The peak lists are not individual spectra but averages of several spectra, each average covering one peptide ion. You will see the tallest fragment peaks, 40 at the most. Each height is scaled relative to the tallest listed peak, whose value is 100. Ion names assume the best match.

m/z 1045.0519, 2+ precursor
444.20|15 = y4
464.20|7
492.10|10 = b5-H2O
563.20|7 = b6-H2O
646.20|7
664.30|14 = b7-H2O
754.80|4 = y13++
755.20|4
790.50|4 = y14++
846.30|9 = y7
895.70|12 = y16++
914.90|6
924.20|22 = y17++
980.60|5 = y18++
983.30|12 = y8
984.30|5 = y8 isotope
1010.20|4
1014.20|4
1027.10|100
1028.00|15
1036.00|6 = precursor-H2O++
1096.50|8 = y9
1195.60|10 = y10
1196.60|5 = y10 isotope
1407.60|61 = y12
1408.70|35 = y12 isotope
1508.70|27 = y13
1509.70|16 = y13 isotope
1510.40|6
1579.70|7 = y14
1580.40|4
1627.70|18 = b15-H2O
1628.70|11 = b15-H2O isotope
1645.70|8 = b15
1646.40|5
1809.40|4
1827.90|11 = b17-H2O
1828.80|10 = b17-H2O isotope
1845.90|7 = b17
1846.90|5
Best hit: EIGPLATPDVLHWTDSLPK - firm, 99%
Monoisotopic mass: 2088.0892 Da | Explained intensity: 68% | Bonds covered: 12 of 18 | Species: Escherichia coli | Residues whose order the peaks leave open: P4-L5, P8-D9, W13-D15, S16-L17, P18-K19

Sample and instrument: The material is from Escherichia coli. Which fragmentation method? CID. Expect fragment mass errors of up to 0.5 m/z.